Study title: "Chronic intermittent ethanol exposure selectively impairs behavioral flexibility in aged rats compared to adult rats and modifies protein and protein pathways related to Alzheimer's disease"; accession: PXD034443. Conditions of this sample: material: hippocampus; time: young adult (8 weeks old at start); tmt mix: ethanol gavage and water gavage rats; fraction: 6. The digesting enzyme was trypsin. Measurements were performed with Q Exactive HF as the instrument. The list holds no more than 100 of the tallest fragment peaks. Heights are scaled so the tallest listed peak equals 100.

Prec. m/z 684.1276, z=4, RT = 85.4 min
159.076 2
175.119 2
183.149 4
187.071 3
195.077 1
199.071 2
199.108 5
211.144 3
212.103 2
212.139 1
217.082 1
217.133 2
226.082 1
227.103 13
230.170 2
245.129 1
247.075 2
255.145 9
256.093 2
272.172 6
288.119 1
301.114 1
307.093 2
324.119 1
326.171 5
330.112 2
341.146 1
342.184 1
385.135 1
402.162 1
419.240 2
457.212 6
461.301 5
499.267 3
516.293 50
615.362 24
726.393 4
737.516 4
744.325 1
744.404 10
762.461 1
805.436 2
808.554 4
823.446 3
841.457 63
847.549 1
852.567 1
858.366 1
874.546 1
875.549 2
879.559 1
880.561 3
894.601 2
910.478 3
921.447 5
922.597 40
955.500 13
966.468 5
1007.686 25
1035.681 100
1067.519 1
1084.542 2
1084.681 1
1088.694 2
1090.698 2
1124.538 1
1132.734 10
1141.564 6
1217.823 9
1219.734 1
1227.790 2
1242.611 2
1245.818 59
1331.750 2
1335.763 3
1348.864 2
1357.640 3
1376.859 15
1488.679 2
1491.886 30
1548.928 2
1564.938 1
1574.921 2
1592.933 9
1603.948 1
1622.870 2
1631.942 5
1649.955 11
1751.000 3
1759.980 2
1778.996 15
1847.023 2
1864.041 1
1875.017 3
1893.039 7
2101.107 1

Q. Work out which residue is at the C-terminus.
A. Arginine (R).

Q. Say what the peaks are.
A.
175.119 y1 +R
272.172 y2 +P
419.240 y3 +F
516.293 y4 +P
615.362 y5 +V
744.404 y6 +E
841.457 y7 +P
955.500 y8 +N
1084.542 y9 +E
1141.564 y10 +G
1242.611 y11 +T
1357.640 y12 +D
1488.679 y13 +M
737.516 b1 +(+304.21)-K(+304.21)
808.554 b2 +A
922.597 b3 +N
1035.681 b4 +I
1132.734 b5 +P
1245.818 b6 +I
1376.859 b7 +M
1491.886 b8 +D
1592.933 b9 +T
1649.955 b10 +G
1778.996 b11 +E
1893.039 b12 +N
255.145 y2-NH3
499.267 y4-NH3
726.393 y6-H2O
823.446 y7-H2O
1067.519 y9-NH3
1124.538 y10-NH3
1574.921 b9-H2O
1631.942 b10-H2O
1875.017 b12-H2O
2101.107 b14-H2O
894.601 a3
1007.686 a4
1217.823 a6
1348.864 a7
1564.938 a9
1751.000 a11
159.076 internal TG
183.149 internal IP-CO
187.071 internal GE
199.071 internal DT-H2O
199.108 internal PE-CO
211.144 internal IP
212.103 internal NP
217.082 internal DT
217.133 internal PF-CO
227.103 internal PE
245.129 internal PF
247.075 internal MD
288.119 internal TGE
301.114 internal GEN
326.171 internal PEV
341.146 internal ENP
342.184 internal PIM
402.162 internal TGEN
457.212 internal PIMD

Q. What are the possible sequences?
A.
1. (+304.21)-K(+304.21)ANIPIMDTGENPEVPFPR (prob. 99%)

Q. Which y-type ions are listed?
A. y1, y2, y3, y4, y5, y6, y7, y8, y9, y10, y11, y12 and y13.